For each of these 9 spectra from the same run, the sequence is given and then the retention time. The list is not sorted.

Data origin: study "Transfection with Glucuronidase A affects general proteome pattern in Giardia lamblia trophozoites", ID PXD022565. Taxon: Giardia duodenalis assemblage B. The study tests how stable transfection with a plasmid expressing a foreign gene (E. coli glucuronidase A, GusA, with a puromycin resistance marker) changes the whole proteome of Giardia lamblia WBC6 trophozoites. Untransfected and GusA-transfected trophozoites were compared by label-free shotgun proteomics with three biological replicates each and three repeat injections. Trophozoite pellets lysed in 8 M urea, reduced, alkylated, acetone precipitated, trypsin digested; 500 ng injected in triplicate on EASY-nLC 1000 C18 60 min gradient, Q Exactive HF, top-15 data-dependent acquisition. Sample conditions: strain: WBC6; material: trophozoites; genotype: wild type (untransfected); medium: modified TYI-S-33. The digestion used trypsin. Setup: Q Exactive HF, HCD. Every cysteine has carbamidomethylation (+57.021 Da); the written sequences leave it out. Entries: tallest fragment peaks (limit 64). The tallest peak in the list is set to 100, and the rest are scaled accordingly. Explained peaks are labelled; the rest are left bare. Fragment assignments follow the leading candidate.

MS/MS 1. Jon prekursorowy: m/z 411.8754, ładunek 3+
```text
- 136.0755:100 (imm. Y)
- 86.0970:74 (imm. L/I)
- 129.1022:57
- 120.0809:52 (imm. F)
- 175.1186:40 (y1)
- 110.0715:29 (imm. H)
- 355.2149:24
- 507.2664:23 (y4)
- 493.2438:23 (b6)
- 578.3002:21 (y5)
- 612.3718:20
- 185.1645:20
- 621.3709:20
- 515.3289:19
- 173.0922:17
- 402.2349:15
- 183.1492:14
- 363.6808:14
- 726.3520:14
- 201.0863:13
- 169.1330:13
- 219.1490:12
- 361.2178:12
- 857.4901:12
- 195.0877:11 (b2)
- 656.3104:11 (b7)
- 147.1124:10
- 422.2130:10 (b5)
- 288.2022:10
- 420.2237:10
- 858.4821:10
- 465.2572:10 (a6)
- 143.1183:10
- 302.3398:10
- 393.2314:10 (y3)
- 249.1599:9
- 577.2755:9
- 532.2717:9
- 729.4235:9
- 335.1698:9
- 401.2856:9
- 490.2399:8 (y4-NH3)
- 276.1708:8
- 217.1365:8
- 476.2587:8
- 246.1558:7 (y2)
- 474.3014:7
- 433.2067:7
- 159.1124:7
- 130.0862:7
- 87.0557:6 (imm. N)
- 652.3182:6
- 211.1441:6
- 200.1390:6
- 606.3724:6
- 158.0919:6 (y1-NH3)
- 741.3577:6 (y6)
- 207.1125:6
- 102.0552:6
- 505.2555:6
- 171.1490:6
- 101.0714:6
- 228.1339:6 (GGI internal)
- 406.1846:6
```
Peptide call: HGGIGAYANFAR (confidence 99%)
Elution time: 27.8 minutes

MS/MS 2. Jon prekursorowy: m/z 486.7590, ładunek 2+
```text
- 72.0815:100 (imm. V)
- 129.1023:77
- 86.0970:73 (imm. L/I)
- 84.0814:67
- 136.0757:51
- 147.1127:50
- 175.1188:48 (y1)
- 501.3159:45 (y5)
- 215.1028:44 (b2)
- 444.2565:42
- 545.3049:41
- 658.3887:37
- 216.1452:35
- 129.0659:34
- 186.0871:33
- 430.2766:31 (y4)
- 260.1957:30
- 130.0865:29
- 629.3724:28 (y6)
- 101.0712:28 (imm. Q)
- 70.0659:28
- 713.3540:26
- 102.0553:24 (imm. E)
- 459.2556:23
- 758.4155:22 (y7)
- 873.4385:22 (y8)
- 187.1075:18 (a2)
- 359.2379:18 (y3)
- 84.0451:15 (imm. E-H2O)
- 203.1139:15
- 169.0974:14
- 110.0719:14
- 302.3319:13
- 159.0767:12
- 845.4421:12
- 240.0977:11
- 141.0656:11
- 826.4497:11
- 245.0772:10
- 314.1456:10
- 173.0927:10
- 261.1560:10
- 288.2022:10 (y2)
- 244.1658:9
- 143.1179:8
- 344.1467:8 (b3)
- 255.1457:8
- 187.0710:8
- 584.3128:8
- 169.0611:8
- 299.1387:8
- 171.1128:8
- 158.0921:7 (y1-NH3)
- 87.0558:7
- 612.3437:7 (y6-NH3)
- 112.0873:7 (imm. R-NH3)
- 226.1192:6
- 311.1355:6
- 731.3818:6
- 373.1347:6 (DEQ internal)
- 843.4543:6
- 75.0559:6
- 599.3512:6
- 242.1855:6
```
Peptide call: VDEQAAAIR (confidence 99%)
Probable second peptide in the scan: GAGQLTPATR [z=2] - 129.0659 = b2; 186.0871 = b3; 314.1456 = b4; 444.2565 = y4; 545.3049 = y5; 658.3887 = y6
Elution time: 16.4 minutes

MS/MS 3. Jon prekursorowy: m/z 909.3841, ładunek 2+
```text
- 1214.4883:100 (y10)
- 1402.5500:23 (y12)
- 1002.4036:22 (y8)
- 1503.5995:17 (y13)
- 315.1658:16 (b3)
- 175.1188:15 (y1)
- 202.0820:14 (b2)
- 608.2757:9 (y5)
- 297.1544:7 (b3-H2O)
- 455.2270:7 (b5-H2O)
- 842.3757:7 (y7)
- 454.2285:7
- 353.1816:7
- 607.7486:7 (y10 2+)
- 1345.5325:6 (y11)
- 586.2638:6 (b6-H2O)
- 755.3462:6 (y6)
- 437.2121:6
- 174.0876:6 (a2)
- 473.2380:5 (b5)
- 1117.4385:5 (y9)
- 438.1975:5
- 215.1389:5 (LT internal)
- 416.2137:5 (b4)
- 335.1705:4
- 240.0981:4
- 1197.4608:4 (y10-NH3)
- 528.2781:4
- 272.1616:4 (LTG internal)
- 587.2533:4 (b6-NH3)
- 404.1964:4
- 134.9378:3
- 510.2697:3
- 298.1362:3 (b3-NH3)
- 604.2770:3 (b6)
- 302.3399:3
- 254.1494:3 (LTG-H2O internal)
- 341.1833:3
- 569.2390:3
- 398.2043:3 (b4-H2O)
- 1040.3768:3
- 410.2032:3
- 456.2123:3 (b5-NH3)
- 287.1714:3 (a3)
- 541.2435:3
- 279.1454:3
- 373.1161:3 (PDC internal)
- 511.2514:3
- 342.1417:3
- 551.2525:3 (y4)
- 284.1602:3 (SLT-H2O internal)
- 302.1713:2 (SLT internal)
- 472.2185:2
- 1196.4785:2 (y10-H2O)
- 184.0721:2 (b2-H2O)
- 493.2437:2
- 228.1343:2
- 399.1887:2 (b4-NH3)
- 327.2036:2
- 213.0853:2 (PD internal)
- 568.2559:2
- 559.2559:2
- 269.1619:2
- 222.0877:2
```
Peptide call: NSLTGMPDCSFGFNDR (confidence 99%)
Elution time: 40.1 minutes

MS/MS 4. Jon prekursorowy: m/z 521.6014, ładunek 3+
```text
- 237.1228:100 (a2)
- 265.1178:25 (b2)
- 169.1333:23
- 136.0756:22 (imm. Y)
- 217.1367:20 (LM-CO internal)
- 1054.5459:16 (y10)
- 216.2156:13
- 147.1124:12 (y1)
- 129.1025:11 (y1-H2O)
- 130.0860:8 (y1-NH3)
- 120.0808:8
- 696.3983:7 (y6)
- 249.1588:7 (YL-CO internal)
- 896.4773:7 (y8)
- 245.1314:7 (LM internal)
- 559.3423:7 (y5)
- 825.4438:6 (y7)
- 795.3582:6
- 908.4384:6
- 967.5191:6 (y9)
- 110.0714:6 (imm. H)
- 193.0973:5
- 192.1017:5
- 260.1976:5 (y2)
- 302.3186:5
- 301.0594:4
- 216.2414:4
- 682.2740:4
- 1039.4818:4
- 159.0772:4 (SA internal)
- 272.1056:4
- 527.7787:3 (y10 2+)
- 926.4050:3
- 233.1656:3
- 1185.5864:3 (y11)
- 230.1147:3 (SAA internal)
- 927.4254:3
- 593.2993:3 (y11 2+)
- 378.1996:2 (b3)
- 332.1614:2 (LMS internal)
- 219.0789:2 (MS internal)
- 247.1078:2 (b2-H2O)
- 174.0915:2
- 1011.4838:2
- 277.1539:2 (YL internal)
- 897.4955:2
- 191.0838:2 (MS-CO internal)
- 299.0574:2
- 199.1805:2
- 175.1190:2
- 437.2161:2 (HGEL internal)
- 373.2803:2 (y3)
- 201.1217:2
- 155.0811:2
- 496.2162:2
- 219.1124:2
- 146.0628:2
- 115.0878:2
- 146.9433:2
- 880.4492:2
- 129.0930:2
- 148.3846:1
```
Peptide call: TYLMSAAEHGELLK (confidence 99%)
Elution time: 36.0 minutes

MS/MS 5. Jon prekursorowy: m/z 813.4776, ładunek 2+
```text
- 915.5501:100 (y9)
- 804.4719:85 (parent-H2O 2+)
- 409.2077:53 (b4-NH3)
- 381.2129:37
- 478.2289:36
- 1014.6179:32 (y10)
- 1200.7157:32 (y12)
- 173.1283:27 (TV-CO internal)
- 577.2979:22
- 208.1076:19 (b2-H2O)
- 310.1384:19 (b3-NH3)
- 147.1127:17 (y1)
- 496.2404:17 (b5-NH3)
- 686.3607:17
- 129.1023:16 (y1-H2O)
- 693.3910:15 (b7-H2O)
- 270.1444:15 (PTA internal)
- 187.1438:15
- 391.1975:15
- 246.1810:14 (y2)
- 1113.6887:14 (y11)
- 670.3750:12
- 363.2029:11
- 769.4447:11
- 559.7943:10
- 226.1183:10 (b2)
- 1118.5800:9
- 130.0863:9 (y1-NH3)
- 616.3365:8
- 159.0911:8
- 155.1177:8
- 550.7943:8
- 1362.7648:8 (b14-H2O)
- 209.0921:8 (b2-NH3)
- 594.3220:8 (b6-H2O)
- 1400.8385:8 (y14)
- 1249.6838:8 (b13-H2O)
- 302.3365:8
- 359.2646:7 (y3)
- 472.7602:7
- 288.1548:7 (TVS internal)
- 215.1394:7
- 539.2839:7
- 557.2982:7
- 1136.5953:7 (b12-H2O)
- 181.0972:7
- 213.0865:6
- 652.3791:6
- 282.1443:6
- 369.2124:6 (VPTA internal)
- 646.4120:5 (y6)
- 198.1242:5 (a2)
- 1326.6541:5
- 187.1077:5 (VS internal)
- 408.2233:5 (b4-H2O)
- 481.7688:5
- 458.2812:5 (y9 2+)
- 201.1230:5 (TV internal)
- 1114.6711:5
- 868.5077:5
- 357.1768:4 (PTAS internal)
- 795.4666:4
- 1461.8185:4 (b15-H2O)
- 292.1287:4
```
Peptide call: QPTVSVVPTASSLLVK (confidence 99%)
Elution time: 43.3 minutes

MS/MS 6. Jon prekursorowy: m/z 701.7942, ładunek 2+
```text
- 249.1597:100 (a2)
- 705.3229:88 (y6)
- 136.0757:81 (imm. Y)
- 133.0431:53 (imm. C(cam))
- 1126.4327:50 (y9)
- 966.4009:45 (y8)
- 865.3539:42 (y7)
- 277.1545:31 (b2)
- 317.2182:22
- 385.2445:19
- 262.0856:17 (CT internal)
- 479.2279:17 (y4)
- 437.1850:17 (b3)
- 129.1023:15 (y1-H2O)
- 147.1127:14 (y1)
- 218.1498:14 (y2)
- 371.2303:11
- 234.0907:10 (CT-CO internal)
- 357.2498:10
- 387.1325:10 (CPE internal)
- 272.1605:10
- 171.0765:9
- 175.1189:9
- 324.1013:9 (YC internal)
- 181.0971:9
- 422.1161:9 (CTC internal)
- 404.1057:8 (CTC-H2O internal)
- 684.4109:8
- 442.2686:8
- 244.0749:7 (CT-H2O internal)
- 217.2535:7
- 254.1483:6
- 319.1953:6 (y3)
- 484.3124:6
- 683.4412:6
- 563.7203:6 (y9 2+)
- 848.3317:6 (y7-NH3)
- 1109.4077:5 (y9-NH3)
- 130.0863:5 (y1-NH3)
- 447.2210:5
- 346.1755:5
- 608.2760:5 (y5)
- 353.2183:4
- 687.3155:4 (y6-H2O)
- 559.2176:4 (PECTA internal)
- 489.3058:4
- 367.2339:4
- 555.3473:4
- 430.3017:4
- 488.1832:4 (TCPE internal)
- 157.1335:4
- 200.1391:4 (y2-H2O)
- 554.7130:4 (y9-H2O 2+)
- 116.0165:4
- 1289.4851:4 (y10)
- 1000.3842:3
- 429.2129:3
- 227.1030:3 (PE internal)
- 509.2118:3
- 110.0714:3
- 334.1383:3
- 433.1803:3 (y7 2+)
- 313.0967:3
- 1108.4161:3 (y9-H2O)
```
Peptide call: LYCTCPECTAK (confidence 99%)
Elution time: 18.7 minutes

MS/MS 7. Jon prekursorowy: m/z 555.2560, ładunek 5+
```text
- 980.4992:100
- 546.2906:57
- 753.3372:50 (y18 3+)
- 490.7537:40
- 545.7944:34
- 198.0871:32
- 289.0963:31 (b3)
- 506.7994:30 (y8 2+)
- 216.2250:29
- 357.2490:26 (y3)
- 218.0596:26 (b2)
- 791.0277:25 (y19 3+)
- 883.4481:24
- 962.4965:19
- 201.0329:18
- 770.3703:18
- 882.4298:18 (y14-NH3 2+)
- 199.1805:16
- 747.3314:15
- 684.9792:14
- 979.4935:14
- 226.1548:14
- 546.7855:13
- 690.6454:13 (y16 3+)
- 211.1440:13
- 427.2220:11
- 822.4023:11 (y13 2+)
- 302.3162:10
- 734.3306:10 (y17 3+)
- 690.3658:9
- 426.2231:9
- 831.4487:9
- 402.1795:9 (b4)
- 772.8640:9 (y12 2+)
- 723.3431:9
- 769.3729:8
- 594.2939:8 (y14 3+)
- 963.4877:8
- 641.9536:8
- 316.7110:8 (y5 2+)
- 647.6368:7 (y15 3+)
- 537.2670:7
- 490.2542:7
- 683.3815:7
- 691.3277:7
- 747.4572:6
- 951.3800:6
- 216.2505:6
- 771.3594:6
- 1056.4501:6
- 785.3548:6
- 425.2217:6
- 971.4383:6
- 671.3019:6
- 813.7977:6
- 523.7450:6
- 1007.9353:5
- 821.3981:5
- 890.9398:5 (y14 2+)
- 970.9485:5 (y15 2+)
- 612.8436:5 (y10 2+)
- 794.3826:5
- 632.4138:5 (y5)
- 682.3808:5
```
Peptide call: GCALLGMECHVCCPDHKDFKPIK (confidence 99%)
Elution time: 32.5 minutes

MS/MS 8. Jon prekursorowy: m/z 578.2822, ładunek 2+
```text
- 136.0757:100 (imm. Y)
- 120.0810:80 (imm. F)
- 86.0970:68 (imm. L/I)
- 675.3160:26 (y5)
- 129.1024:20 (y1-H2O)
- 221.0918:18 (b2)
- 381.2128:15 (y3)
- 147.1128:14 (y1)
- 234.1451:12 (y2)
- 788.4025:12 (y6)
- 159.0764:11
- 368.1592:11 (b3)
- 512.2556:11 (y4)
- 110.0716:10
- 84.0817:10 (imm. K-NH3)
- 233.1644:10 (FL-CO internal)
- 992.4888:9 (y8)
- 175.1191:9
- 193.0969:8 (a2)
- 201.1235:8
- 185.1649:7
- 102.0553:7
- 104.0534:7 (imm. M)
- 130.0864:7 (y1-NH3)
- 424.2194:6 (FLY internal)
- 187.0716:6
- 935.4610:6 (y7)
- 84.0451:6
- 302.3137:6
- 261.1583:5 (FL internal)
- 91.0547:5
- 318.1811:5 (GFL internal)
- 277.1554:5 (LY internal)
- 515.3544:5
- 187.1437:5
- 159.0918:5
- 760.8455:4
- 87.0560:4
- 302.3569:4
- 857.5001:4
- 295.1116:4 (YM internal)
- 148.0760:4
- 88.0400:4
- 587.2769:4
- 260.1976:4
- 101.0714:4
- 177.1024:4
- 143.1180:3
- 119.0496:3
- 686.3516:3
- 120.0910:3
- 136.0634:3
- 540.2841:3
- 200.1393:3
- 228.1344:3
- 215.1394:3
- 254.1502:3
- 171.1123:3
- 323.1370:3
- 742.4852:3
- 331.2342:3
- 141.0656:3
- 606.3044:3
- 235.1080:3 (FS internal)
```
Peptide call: YGFLYMFSK (confidence 99%)
Elution time: 49.7 minutes

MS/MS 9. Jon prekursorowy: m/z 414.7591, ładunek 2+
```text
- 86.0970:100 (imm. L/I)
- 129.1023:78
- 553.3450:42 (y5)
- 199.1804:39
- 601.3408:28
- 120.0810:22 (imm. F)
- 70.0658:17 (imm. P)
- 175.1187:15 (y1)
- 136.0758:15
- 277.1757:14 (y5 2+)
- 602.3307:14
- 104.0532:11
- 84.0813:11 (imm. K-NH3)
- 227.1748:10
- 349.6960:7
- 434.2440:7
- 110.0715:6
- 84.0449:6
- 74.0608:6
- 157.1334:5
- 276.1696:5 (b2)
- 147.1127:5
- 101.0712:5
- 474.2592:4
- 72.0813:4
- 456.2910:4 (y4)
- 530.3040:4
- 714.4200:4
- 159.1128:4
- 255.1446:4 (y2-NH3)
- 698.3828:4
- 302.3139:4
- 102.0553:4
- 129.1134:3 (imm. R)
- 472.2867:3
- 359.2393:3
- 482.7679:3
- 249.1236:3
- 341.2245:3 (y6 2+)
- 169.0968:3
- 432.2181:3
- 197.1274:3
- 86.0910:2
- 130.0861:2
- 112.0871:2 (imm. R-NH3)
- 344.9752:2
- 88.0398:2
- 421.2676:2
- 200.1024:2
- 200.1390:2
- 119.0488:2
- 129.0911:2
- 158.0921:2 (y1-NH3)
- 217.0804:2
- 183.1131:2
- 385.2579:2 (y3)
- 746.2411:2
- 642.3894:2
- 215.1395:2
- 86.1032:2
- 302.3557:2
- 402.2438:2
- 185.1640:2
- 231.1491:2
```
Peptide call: FKPALPR (confidence 99%)
Elution time: 22.1 minutes